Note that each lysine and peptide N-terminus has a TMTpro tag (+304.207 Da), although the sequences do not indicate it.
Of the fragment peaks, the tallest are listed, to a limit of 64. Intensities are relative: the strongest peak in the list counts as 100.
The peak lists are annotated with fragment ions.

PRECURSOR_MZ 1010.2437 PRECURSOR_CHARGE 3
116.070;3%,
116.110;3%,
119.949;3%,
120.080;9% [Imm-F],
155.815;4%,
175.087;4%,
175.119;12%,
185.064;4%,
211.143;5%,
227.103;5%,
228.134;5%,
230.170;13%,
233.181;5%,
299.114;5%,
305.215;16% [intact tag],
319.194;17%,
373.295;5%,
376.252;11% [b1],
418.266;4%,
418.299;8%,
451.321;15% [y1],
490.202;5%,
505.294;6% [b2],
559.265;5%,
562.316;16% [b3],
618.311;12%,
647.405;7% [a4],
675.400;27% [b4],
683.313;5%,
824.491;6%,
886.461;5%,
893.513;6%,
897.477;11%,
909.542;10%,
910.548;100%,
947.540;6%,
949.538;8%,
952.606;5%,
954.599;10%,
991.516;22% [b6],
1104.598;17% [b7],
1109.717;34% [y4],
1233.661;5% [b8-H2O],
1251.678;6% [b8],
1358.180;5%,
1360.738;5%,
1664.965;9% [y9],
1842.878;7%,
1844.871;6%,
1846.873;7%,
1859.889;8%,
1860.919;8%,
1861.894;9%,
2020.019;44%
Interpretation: AEGLW(+15.99)NLFLPLETDPEKK (prob. 75%)
Measured neutral mass: 3027.709 Da

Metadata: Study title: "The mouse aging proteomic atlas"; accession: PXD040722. This sample is of Mus musculus origin. Conditions of this sample: strain: C57BL/6J; genotype: wild type; mixed in run: ages 6, 15, 24 and 30 months. Proteins were cut into peptides with trypsin. The spectra were recorded on Orbitrap Fusion Lumos.